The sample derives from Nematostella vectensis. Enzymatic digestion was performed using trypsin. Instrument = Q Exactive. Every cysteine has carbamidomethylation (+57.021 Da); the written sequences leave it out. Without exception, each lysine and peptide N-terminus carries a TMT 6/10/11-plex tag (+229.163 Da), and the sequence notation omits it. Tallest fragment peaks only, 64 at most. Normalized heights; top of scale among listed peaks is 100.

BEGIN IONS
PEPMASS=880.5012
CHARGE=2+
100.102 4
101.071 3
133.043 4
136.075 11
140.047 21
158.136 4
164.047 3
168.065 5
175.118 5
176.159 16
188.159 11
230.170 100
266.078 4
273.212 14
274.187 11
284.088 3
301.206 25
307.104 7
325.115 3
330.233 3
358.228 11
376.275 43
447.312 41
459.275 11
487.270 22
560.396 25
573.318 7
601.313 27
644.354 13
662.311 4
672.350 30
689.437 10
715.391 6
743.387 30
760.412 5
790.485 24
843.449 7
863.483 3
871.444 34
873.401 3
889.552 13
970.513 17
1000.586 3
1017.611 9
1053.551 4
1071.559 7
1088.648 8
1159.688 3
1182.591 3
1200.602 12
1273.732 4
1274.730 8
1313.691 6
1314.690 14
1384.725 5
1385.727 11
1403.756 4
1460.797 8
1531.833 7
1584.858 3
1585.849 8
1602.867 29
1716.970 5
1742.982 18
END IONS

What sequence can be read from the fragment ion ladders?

Precursor: m/z 880.5012; charge: 2+; neutral mass: 1758.988 Da.

y series from the C-terminal end, starting value H2O + H+ (19.018):
y1 376.275: +357.257 = K(+229.16)
y2 447.312: +71.037 = A
y3 560.396: +113.084 = L/I
y4 689.437: +129.041 = E
y5 790.485: +101.048 = T
y6 889.552: +99.067 = V
y7 1017.611: +128.059 = Q
y8 1088.648: +71.037 = A
y9 1159.688: +71.040 = A
y10 1273.732: +114.044 = N
Going from the last y ion to the whole peptide (MH+): 486.26 = a gap that could be A + W, or C(+57.02) + P, or E + Q, after taking off the terminal +229.16

The b-ion series, read from the N-terminus, with a start of 1.007 (one proton):
b1 301.206: +300.199 = A with the terminal +229.16
b2 358.228: +57.022 = G
b3 487.270: +129.042 = E
b4 601.313: +114.043 = N
b5 672.350: +71.037 = A
b6 743.387: +71.037 = A
b7 871.444: +128.057 = Q
b8 970.513: +99.069 = V
b9 1071.559: +101.046 = T
b10 1200.602: +129.043 = E
b11 1313.691: +113.089 = L/I
b12 1384.725: +71.034 = A
Between the last b ion and the whole peptide (MH+ - H2O): 357.26 = K(+229.16)

The matched peptide is AGENAAQVTEIAK, calculated mass 1758.988 Da. These steps cannot tell L from I.

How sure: almost certain
Peak identities: cleaved tag (230.170); y1 (376.275); y2 (447.312); b7 (871.444); b5 (672.350); b6 (743.387); b4 (601.313); y3 (560.396); b1 (301.206); y5 (790.485); b3 (487.270); b8 (970.513); a1 (273.212); a5 (644.354); y6 (889.552); b10 (1200.602); a3 (459.275); b2 (358.228); y4 (689.437); y7 (1017.611); y8 (1088.648); a7 (843.449); b9 (1071.559); a4 (573.318); b11 (1313.691); a6 (715.391); b12 (1384.725); b9-H2O (1053.551); y10 (1273.732); y9 (1159.688); b10-H2O (1182.591); y7-NH3 (1000.586); a2 (330.233); imm Q (101.071)